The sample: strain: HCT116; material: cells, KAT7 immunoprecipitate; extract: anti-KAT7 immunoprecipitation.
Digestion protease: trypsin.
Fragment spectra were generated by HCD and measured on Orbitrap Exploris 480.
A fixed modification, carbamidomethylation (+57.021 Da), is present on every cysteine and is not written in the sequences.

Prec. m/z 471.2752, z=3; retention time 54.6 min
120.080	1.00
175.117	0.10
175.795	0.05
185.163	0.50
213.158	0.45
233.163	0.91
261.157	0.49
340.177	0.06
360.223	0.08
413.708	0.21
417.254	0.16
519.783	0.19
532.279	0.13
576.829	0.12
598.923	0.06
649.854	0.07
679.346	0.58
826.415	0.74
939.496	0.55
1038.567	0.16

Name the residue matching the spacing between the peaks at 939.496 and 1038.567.
It works out to 99.071, which fits valine (V) (residue mass 99.068).

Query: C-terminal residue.
Arginine [R].

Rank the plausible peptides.
1. LFLVLFFDNKR (99%)

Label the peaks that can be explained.
y1 = 175.12; y3 = 417.25; y4 = 532.28; y5 = 679.35; y5++ = 340.18; y6 = 826.42; y6++ = 413.71; y7 = 939.50; y8 = 1038.57; y8++ = 519.78; y10++ = 649.85; b2 = 261.16; a2 = 233.16; int(LV-CO) = 185.16; int(LV) = 213.16; int(FLV) = 360.22; imm F = 120.08

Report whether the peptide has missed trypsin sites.
The sequence shows 1: after K10.